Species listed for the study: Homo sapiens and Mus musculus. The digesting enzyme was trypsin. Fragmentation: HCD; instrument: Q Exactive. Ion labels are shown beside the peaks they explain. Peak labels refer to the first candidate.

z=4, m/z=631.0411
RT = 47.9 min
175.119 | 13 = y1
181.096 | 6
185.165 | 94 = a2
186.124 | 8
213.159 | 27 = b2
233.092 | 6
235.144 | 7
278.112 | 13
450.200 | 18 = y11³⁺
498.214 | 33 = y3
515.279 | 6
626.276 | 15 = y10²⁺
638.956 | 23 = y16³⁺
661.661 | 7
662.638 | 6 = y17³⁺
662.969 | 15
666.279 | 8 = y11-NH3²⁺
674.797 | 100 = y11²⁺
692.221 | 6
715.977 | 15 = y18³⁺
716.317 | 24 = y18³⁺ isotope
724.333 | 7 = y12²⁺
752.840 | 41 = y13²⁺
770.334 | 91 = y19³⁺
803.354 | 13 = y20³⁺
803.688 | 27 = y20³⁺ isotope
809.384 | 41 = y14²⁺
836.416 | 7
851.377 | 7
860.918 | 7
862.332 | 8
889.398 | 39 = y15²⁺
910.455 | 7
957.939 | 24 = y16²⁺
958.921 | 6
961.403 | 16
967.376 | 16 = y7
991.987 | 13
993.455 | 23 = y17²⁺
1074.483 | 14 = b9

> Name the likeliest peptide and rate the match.
LVYC[Carbamidomethyl]AHC[Carbamidomethyl]LGVPGARPC[Carbamidomethyl]PDYC[Carbamidomethyl]R
P(correct): 99%

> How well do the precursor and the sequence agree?
Taking 631.0394 as the calculated m/z, the error equals +2.8 ppm.

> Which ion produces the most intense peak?
m/z 674.797, ion y11²⁺, the last 11 residues (PGARPCPDYCR), charge 2+.

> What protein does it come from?
Glypican-1 (GPC1, P35052, Homo sapiens), residues 253 to 273.